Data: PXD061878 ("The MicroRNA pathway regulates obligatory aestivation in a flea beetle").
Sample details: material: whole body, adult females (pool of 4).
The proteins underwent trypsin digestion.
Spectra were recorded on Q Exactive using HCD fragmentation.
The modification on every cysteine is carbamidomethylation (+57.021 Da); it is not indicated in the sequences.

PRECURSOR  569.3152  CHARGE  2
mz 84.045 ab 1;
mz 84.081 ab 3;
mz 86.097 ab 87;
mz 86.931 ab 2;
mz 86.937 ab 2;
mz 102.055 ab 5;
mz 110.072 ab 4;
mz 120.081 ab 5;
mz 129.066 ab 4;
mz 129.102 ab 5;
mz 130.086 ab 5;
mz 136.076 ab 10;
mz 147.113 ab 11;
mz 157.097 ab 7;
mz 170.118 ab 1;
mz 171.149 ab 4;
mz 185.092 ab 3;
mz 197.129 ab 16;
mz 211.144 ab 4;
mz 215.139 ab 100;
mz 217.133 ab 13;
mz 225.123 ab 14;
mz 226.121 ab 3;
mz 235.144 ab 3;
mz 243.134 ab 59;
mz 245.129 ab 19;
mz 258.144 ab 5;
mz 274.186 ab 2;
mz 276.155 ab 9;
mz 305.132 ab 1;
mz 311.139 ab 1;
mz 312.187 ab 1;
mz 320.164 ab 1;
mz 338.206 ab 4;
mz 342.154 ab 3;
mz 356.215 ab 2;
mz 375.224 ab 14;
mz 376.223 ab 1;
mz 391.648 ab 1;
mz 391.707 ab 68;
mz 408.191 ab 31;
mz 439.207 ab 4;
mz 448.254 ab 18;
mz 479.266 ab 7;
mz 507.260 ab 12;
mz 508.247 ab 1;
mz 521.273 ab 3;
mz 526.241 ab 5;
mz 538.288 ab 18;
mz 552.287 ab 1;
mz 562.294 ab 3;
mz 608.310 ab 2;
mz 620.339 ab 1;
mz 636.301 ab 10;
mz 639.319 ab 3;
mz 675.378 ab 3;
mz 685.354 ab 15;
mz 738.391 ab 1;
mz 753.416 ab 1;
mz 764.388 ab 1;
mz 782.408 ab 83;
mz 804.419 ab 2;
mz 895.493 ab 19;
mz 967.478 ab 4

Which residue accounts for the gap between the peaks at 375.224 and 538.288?
The difference is 163.064, which corresponds to tyrosine (Y), residue mass 163.063.

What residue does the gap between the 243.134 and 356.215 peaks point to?
They sit 113.081 apart, and that matches leucine or isoleucine (L/I) (residue mass 113.084).

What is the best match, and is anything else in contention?
EILPFYVEK (very strong)

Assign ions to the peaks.
E-H2O immonium at 84.045, K-NH3 immonium at 84.081, L/I immonium at 86.097, a1 at 102.055, F immonium at 120.081, y1-H2O at 129.102, y1-NH3 at 130.086, Y immonium at 136.076, y1 at 147.113, int(LP) at 211.144, a2 at 215.139, int(PF-CO) at 217.133, b2-H2O at 225.123, b2 at 243.134, int(PF) at 245.129, y2-H2O at 258.144, y2 at 276.155, int(FY) at 311.139, b3-H2O at 338.206, b3 at 356.215, y3 at 375.224, y6++ at 391.707, int(PFY) at 408.191, y7++ at 448.254, int(PFYV) at 507.260, int(LPFY) at 521.273, y4 at 538.288, int(PFYVE) at 636.301, y5 at 685.354, y6 at 782.408, y7 at 895.493
Probable second peptide in the scan: SPFGHIVYELNPGFK [z=3] - b2 at 185.092, b5 at 526.241, y5 at 562.294, y6 at 675.378, b7 at 738.391, y7 at 804.419